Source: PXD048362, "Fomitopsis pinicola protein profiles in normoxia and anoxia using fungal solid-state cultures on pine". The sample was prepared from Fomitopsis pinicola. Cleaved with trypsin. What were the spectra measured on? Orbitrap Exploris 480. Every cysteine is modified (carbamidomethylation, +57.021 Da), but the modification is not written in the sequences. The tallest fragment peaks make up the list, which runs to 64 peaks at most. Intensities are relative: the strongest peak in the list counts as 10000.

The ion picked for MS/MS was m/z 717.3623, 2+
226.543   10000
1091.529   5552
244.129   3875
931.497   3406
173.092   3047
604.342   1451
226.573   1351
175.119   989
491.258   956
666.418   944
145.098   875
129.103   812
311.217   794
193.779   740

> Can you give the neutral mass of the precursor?
1432.710 Da, found by subtracting 1.00728 from the m/z and multiplying the difference by 2.

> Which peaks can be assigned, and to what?
y10 at 1091.529, b3 at 244.129, y9 at 931.497, b2 at 173.092, y5 at 604.342, y1 at 175.119, y4 at 491.258, a2 at 145.098

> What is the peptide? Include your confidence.
TAAVCGGNVLTSQR
Conf.: 99%

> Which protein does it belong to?
Cytoplasmic protein (DAEQUDRAFT_688858, A0A165RCY6, Daedalea quercina), residues 352 to 365; the same sequence is also encoded elsewhere (other genes: 1).

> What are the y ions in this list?
y1, y4, y5, y9 and y10.

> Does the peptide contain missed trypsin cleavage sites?
Count: 0.